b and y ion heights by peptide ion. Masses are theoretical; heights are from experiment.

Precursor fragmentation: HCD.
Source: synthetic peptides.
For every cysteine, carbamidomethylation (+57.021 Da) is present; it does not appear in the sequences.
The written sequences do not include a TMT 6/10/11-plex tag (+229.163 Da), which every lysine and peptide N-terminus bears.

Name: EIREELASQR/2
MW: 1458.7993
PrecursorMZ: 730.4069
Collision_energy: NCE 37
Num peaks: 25
175.119 68 y1
303.178 7 y2
359.213 28 b1
390.210 7 y3
443.745 9 b5++
461.247 7 y4
472.297 9 b2
494.762 4 y8++
500.287 7 b6++
535.806 7 b7++
551.304 100 y9++
574.331 27 y5
579.322 8 b8++
628.398 7 b3
643.351 23 b9++
703.373 15 y6
757.441 7 b4
832.416 20 y7
886.483 15 b5
988.517 1 y8
999.567 4 b6
1070.604 7 b7
1101.601 4 y9
1157.636 8 b8
1285.695 27 b9

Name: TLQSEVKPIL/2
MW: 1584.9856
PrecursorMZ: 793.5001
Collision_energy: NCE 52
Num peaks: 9
245.186 3 y2
331.218 100 b1
342.239 3 y3
444.302 39 b2
572.361 32 b3
659.393 18 b4
699.497 1 y4
788.435 15 b5
887.504 3 b6

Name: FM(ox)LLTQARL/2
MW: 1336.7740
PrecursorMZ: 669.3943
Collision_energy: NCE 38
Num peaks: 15
132.102 5 y1
288.203 11 y2
359.240 14 y3
377.239 100 b1
487.299 28 y4
524.274 31 b2
588.346 42 y5
603.847 29 b8++
701.430 43 y6
750.442 34 b4
814.515 42 y7
851.490 23 b5
961.550 18 y8
979.548 11 b6
1050.586 8 b7

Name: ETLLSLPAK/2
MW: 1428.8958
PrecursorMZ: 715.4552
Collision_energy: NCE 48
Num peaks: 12
359.213 100 b1
376.276 68 y1
447.313 17 y2
460.260 100 b2
544.366 69 y3
573.345 64 b3
657.450 7 y4
686.429 37 b4
744.482 6 y5
773.461 25 b5
857.566 2 y6
886.545 2 b6

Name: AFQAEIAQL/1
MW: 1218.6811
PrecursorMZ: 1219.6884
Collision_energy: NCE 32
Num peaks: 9
260.160 1 y2
301.207 21 b1
448.276 23 b2
576.334 42 b3
647.371 30 b4
776.414 100 b5
889.498 43 b6
960.535 29 b7
1088.594 11 b8

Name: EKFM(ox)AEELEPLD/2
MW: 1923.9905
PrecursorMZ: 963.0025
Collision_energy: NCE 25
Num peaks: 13
247.129 3 y2
344.182 40 y3
473.224 3 y4
605.831 2 b6++
670.352 8 b7++
726.894 15 b8++
791.415 100 b9++
839.942 10 b10++
896.484 19 b11++
1210.654 1 b6
1339.697 2 b7
1452.781 3 b8
1581.823 13 b9

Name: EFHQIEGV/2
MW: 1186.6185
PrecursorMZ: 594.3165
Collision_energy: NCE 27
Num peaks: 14
118.086 2 y1
175.108 1 y2
304.150 6 y3
359.213 3 b1
386.203 100 b4++
417.234 5 y4
442.745 51 b5++
506.281 4 b2
507.266 89 b6++
535.777 32 b7++
545.293 6 y5
643.340 23 b3
771.399 16 b4
884.483 9 b5